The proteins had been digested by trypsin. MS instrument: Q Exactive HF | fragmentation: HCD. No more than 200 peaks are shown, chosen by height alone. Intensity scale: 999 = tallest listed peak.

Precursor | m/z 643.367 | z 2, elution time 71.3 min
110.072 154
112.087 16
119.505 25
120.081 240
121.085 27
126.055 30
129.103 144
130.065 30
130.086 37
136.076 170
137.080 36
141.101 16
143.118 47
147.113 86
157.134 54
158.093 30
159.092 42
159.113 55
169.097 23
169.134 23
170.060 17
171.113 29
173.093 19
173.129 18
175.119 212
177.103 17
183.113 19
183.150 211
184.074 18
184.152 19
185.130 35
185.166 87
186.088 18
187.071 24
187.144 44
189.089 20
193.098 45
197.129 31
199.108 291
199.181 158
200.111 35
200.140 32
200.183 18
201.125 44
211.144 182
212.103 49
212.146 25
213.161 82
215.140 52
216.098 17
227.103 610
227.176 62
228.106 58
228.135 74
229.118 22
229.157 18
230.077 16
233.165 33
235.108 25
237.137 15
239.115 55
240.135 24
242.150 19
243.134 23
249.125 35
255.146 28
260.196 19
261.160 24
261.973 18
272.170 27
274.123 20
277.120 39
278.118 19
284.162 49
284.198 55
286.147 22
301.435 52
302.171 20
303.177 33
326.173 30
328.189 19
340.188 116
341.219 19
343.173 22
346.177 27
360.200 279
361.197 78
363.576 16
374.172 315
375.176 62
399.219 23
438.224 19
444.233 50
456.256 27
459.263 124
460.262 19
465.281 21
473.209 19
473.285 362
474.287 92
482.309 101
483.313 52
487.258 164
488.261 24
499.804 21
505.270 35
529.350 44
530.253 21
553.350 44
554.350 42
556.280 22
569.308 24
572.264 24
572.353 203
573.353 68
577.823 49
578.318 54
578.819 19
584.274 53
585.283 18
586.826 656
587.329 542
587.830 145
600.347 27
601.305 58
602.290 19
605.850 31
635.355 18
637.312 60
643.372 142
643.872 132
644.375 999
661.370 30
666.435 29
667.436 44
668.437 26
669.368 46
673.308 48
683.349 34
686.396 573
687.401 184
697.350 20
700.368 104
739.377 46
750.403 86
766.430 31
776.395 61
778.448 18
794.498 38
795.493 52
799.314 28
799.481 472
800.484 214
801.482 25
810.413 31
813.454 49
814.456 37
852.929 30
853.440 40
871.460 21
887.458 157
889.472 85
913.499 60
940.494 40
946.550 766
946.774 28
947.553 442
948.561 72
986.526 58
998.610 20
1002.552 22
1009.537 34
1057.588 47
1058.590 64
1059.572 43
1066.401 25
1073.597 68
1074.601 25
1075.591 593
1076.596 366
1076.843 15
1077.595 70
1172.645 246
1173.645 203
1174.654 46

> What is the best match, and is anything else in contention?
* IPEFLNVIGQR - firm

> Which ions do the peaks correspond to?
946.55 is y_8; 586.83 is y_10++; 227.10 is internal-PE; 1075.59 is y_9; 686.40 is y_6; 587.33 is y_10++ isotope; 799.48 is y_7; 947.55 is y_8 isotope; 1076.60 is y_9 isotope; 473.29 is y_4; 374.17 is internal-PEF; 199.11 is internal-PE-CO; 360.20 is y_3; 1172.65 is y_10; 120.08 is immonium F; 800.48 is y_7 isotope; 175.12 is y_1; 183.15 is a_2; 1173.65 is y_10 isotope; 572.35 is y_5; 687.40 is y_6 isotope; 211.14 is b_2; 487.26 is b_4; 587.83 is y_10++ 2nd isotope; 643.37 is p++; 643.87 is p++ isotope; 459.26 is a_4; 340.19 is b_3; 700.37 is internal-PEFLNV; 474.29 is y_4 isotope; 185.17 is internal-VI-CO; 213.16 is internal-VI; 228.14 is internal-LN; 948.56 is y_8 2nd isotope; 1077.60 is y_9 2nd isotope; 573.35 is y_5 isotope; 375.18 is internal-PEF isotope; 228.11 is internal-PE isotope; 578.32 is y_10-NH3++; 577.82 is y_10-H2O++; 813.45 is b_7; 143.12 is internal-IG-CO; 1057.59 is y_9-H2O; 1174.65 is y_10 2nd isotope; 669.37 is y_6-NH3; 277.12 is internal-EF; 814.46 is b_7 isotope; 249.13 is internal-EF-CO; 200.11 is internal-PE-CO isotope; 233.17 is internal-FL-CO; 303.18 is y_2; 200.14 is internal-LN-CO; 158.09 is y_1-NH3; 171.11 is internal-IG; 121.09 is immonium F isotope; 456.26 is y_4-NH3; 212.15 is b_2 isotope; 801.48 is y_7 2nd isotope; 488.26 is b_4 isotope; 261.16 is internal-FL; 343.17 is y_3-NH3; 460.26 is a_4 isotope; 578.82 is y_10-NH3++ isotope; 184.15 is a_2 isotope; 186.09 is internal-GQ; 112.09 is immonium R-NH3
Looks chimeric with: TSIVHLFEWR (2+), giving 189.09 is b_2; 302.17 is b_3; 361.20 is y_2; 637.31 is y_4; 887.46 is y_6; 986.53 is y_7